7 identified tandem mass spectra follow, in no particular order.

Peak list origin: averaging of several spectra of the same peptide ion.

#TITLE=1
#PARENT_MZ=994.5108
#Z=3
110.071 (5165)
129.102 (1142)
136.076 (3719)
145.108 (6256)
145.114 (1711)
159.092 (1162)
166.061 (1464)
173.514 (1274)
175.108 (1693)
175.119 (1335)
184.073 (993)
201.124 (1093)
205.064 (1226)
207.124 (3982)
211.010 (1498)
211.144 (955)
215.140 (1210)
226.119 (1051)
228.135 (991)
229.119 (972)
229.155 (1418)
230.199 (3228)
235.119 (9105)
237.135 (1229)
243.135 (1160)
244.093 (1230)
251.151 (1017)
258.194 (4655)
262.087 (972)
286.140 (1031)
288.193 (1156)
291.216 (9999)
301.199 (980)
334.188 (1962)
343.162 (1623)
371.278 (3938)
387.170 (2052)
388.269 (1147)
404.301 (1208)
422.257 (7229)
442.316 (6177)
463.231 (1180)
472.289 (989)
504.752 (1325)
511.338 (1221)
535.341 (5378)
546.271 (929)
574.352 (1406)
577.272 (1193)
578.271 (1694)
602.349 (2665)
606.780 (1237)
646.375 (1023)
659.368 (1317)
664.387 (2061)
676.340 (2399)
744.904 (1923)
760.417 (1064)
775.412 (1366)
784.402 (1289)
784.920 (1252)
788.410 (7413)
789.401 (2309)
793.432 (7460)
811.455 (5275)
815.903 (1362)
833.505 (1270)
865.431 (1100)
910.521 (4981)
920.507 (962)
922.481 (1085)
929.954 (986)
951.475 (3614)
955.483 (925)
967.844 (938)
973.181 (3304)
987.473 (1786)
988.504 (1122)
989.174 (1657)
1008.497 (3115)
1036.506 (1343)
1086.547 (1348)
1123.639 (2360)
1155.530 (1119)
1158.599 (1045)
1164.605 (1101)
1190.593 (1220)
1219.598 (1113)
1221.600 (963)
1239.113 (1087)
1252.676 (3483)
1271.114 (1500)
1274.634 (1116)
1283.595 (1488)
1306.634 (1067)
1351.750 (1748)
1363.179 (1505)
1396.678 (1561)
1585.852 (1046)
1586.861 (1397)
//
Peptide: [iTRAQ4plex]-ILAC[Carbamidomethyl]GEYGM[Oxidation]GALPHVENVVFEIMK[iTRAQ4plex] (high, 99%)
Matched intensity: 75%
Order not shown by the fragments: G10-A11, N17-V18
Ion assignments: y1 at 291.216; internal-PH at 235.119; y12(2+) at 793.432; b6 at 788.410; y2 at 422.257; cleaved tag at 145.108; b3 at 442.316; y3 at 535.341; y5 at 811.455; H immonium at 110.071; y6 at 910.521; b1 at 258.194; internal-PH-CO at 207.124; b2 at 371.278; Y immonium at 136.076; b7 at 951.475; y9 at 1252.676; p-CH4SO(3+) at 973.181; a1 at 230.199; b8 at 1008.497; b4 at 602.349; internal-PHVENV at 676.340; y8 at 1123.639; b6 isotope at 789.401; y4 at 664.387; internal-PHV at 334.188; y11(2+) at 744.904; y10 at 1351.750; internal-VEN at 343.162; b12 at 1396.678; b11 at 1283.595; a4 at 574.352; y12 isotope at 1586.861; b14(2+) at 815.903; b18(2+) at 1036.506; b5 at 659.368; y12-NH3(2+) at 784.920; internal-EN at 244.093; internal-HV at 237.135; internal-GM[Oxidation] at 205.064; y20(2+) at 1190.593; internal-EI-CO at 215.140; internal-PHVEN at 577.272; internal-PHVE at 463.231; internal-EI at 243.135; p-H2O(3+) at 988.504; b9 at 1155.530; b11-CH4SO at 1219.598; b15(2+) at 865.431; internal-VE-CO at 201.124; a6 at 760.417; y12 at 1585.852; y20-CH4SO(2+) at 1158.599; y4-H2O at 646.375; b16(2+) at 929.954; internal-VE at 229.119; internal-GM[Oxidation]G at 262.087; internal-LP at 211.144

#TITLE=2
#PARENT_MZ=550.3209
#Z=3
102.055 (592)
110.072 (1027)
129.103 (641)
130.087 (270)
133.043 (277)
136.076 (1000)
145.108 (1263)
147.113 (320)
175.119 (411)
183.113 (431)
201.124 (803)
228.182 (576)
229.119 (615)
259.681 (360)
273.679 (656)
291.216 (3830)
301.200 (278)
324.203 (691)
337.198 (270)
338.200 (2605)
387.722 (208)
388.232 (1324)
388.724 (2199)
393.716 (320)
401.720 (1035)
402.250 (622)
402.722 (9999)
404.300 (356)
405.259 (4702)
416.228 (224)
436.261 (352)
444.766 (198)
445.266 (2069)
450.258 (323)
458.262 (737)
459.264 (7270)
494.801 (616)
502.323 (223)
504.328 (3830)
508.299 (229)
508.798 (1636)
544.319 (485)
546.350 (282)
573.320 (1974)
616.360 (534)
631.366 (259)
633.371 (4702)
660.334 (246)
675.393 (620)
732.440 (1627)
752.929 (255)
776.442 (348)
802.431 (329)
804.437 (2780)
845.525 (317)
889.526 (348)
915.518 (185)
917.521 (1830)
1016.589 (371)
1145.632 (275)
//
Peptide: [iTRAQ4plex]-K[iTRAQ4plex]EEELVEVNK[iTRAQ4plex] (high, 99%)
Matched intensity: 76%
Order not shown by the fragments: K1-E2
Ion assignments: b4(2+) at 402.722; b5(2+) at 459.264; y2 at 405.259; y4 at 633.371; y1 at 291.216; y3 at 504.328; b4 at 804.437; b3(2+) at 338.200; b7(2+) at 573.320; b5 at 917.521; b6(2+) at 508.798; y5 at 732.440; y2-NH3 at 388.232; cleaved tag at 145.108; internal-VE-CO at 201.124; b2(2+) at 273.679; b3 at 675.393; internal-VE at 229.119; E immonium at 102.055; p-H2O(3+) at 544.319; b6 at 1016.589; a4 at 776.442; a5 at 889.526; b5-H2O(2+) at 450.258; b4-H2O(2+) at 393.716; y6 at 845.525; b2 at 546.350; b7 at 1145.632

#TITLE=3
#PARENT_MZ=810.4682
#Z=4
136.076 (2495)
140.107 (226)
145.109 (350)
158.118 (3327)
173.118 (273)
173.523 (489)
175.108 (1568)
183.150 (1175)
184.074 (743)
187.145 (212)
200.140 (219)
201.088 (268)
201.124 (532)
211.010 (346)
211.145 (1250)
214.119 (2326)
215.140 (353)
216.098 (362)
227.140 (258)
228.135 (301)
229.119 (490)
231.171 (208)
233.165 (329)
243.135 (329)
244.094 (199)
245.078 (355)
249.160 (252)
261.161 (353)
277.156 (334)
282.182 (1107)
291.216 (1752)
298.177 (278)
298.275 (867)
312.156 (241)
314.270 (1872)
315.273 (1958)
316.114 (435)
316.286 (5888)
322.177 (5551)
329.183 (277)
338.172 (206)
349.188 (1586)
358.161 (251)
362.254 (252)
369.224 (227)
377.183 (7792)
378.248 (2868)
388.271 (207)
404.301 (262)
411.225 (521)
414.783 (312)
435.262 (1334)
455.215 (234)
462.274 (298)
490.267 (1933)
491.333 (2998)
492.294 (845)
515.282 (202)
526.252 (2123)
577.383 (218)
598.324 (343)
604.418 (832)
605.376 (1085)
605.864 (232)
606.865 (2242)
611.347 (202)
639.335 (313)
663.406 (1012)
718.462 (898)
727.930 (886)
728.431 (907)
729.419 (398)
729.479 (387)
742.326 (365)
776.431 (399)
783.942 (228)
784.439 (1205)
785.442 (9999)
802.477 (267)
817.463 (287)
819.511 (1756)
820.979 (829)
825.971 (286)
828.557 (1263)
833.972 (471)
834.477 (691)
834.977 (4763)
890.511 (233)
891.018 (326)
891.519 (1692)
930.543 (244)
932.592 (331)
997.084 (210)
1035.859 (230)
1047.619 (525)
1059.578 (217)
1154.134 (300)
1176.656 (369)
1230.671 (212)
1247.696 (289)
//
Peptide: [iTRAQ4plex]-LAQK[iTRAQ4plex]VPTADLEDVLPLAEDITNILSK[iTRAQ4plex] (high, 99%)
Matched intensity: 42%
Order not shown by the fragments: L1-V5, P6-D9, P15-L16
Ion assignments: b12(2+) at 785.442; b13(2+) at 834.977; y3 at 491.333; y2 at 378.248; b9(2+) at 606.865; internal-PLAED at 526.252; y6 at 819.511; y1 at 291.216; b14(2+) at 891.519; b5 at 828.557; internal-PLA at 282.182; b10(2+) at 663.406; b11(2+) isotope at 728.431; y5 at 718.462; b11(2+) at 727.930; y4 at 604.418; y8 at 1047.619; internal-PLAE at 411.225; internal-AED at 316.114; b12-H2O(2+) at 776.431; y12(2+) at 729.419; y9 at 1176.656; cleaved tag at 145.109; y7 at 932.592; internal-PLAEDI at 639.335; b5(2+) at 414.783; b19(2+) at 1154.134; y10 at 1247.696; b13-H2O(2+) at 825.971; internal-VPT at 298.177; internal-ITN at 329.183; y6-NH3 at 802.477; internal-DLE at 358.161; y10-NH3 at 1230.671

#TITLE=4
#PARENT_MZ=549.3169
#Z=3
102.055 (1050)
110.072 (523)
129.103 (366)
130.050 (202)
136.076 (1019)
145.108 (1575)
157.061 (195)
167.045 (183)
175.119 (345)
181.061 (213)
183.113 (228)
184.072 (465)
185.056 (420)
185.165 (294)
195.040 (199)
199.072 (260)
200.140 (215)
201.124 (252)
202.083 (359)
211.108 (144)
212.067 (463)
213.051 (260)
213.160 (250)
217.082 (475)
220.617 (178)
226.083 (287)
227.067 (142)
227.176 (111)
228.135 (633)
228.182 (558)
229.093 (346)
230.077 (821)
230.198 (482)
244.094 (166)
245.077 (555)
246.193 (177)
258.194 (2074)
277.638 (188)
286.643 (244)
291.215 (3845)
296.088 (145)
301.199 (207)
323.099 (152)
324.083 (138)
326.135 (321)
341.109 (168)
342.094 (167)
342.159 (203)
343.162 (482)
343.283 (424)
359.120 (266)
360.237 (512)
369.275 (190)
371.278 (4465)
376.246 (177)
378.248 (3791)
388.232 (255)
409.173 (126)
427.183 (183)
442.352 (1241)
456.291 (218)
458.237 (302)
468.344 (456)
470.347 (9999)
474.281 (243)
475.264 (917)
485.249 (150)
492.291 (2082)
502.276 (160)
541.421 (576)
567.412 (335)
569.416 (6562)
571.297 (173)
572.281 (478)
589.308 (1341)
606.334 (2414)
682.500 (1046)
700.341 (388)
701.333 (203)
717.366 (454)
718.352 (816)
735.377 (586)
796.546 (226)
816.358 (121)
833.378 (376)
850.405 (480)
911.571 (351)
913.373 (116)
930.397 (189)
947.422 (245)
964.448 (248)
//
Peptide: [iTRAQ4plex]-LIVVLNDENNSK[iTRAQ4plex] (high, 99%)
Matched intensity: 82%
Order not shown by the fragments: none
Ion assignments: b3 at 470.347; b4 at 569.416; b2 at 371.278; y1 at 291.215; y2 at 378.248; y4 at 606.334; y3 at 492.291; b1 at 258.194; cleaved tag at 145.108; y4-NH3 at 589.308; a3 at 442.352; E immonium at 102.055; b5 at 682.500; y3-NH3 at 475.264; internal-ND at 230.077; y5-NH3 at 718.352; internal-LN at 228.135; y5 at 735.377; a4 at 541.421; internal-DE at 245.077; y2-H2O at 360.237; a1 at 230.198; internal-LND at 343.162; y6 at 850.405; internal-DE-CO at 217.082; internal-NS-H2O at 184.072; y5-H2O at 717.366; a2 at 343.283; y6-NH3 at 833.378; internal-NS at 202.083; b7 at 911.571; internal-NN at 229.093; internal-IV-CO at 185.165; internal-EN-H2O at 226.083; internal-NDE at 359.120; internal-IV at 213.160; y7 at 964.448; y7-NH3 at 947.422; y3-H2O at 474.281; b6 at 796.546; internal-LN-CO at 200.140; internal-NDE-H2O at 341.109; internal-EN at 244.094; internal-DE-H2O at 227.067

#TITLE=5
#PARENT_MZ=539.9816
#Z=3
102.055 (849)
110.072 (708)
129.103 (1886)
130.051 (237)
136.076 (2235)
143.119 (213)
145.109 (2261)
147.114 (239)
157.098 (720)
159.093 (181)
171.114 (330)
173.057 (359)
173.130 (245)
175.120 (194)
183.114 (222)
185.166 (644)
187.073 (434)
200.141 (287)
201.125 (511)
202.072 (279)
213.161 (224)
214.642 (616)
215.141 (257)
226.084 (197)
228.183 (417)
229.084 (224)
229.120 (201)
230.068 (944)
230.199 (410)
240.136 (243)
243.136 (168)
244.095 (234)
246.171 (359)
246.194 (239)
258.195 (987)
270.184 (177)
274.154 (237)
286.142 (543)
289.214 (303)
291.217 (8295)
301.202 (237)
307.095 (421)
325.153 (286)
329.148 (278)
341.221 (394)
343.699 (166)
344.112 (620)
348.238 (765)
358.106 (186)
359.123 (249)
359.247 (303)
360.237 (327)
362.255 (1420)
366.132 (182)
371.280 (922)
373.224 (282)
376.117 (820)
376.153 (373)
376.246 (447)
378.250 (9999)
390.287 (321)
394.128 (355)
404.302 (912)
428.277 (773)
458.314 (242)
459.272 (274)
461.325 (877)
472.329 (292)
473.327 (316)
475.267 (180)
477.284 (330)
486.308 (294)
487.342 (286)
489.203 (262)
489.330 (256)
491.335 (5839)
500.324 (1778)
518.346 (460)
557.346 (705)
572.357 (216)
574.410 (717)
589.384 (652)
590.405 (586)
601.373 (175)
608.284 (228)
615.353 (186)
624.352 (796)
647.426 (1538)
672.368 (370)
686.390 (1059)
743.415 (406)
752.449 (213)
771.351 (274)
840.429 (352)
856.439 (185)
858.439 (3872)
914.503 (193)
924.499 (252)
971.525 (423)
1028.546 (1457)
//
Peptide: [iTRAQ4plex]-ILEGEGDLGVISK[iTRAQ4plex] (high, 99%)
Matched intensity: 67%
Order not shown by the fragments: none
Ion assignments: y2 at 378.250; y1 at 291.217; y3 at 491.335; b7 at 858.439; cleaved tag at 145.109; internal-GV-CO at 129.103; b3 at 500.324; y5 at 647.426; b9 at 1028.546; b5 at 686.390; b1 at 258.195; b2 at 371.280; E immonium at 102.055; internal-GV at 157.098; b4 at 557.346; internal-VI-CO at 185.166; y4 at 590.405; internal-GDL at 286.142; internal-IS at 201.125; internal-EG at 187.073; b8 at 971.525; a1 at 230.199; b6 at 743.415; y12-NH3(2+) at 672.368; internal-GD at 173.057; y3(2+) at 246.171; b7-H2O at 840.429; internal-LG at 171.114; y2-H2O at 360.237; y3-H2O at 473.327; a3 at 472.329; internal-LE-CO at 215.141; internal-GEGD at 359.123; internal-IS-CO at 173.130; internal-GEG at 244.095; internal-VI at 213.161; internal-IS-H2O at 183.114; internal-LG-CO at 143.119; internal-DL at 229.120; internal-GEG-H2O at 226.084; internal-LGV at 270.184; internal-LE at 243.136

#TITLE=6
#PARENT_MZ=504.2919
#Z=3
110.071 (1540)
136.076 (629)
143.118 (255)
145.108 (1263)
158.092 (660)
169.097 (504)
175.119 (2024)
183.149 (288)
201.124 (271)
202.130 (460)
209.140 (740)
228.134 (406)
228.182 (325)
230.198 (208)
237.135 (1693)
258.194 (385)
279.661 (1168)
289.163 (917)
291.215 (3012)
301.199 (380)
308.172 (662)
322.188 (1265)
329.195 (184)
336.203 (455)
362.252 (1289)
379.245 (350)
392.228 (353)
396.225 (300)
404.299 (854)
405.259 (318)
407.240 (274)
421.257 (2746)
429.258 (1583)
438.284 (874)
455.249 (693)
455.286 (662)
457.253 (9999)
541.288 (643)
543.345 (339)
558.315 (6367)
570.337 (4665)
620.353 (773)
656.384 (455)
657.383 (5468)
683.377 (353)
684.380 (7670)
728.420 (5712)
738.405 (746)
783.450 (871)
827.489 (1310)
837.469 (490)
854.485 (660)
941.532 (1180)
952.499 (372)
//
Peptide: [iTRAQ4plex]-GSPAINVAVHVFR (high, 99%)
Matched intensity: 82%
Order not shown by the fragments: P3-A4
Ion assignments: b4 at 457.253; b6 at 684.380; y4 at 558.315; y6 at 728.420; y5 at 657.383; b5 at 570.337; y3 at 421.257; y1 at 175.119; internal-VH at 237.135; a4 at 429.258; H immonium at 110.071; y7 at 827.489; y2 at 322.188; cleaved tag at 145.108; y8 at 941.532; y4(2+) at 279.661; b2 at 289.163; b7 at 783.450; internal-VH-CO at 209.140; internal-AVH at 308.172; y1-NH3 at 158.092; b8 at 854.485; y4-NH3 at 541.288; internal-PA at 169.097; b1 at 202.130; internal-VHV at 336.203; a6 at 656.384; internal-IN at 228.134; internal-PAIN at 396.225; internal-VAVH at 407.240; y5(2+) at 329.195

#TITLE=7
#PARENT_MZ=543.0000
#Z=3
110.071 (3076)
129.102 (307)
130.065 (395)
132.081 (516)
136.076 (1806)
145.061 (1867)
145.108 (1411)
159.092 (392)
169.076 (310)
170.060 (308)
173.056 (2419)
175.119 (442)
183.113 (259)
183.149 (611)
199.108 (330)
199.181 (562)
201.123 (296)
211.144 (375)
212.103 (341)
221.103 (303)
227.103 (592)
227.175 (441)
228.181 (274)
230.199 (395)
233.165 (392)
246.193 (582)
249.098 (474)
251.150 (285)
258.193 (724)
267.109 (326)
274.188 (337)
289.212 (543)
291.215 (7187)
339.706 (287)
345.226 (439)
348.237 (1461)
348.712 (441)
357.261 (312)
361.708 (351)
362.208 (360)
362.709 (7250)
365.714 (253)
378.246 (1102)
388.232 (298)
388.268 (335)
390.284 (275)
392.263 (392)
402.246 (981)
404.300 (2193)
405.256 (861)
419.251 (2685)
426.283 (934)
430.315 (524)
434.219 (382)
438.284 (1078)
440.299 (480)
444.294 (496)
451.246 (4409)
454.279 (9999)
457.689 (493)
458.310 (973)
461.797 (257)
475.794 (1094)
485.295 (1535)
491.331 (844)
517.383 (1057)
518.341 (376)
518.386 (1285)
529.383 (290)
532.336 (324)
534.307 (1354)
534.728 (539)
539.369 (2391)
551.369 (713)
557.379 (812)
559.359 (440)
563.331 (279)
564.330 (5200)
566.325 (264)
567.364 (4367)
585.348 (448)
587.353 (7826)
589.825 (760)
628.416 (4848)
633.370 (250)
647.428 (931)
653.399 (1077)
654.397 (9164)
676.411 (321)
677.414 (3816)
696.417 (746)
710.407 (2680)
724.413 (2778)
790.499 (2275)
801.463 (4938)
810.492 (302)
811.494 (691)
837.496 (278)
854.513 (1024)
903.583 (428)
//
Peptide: [iTRAQ4plex]-LSIEHLLILC[Carbamidomethyl]K[iTRAQ4plex] (high, 99%)
Matched intensity: 41%
Order not shown by the fragments: none
Ion assignments: b4 at 587.353; b5(2+) at 362.709; y1 at 291.215; y3 at 564.330; y2 at 451.246; y4 at 677.414; H immonium at 110.071; b5 at 724.413; b6(2+) at 419.251; y5 at 790.499; cleaved tag at 145.108; b7(2+) at 475.794; b3 at 458.310; a5 at 696.417; b1 at 258.193; a3 at 430.315; b3-H2O at 440.299; y8(2+) at 585.348; a4 at 559.359; b2 at 345.226; y6 at 903.583; a1 at 230.199; y2-NH3 at 434.219; y1-NH3 at 274.188; b8(2+) at 532.336; b6 at 837.496; y9-NH3(2+) at 633.370

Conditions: Taxonomy: Plasmodium falciparum. Fragmentation | HCD.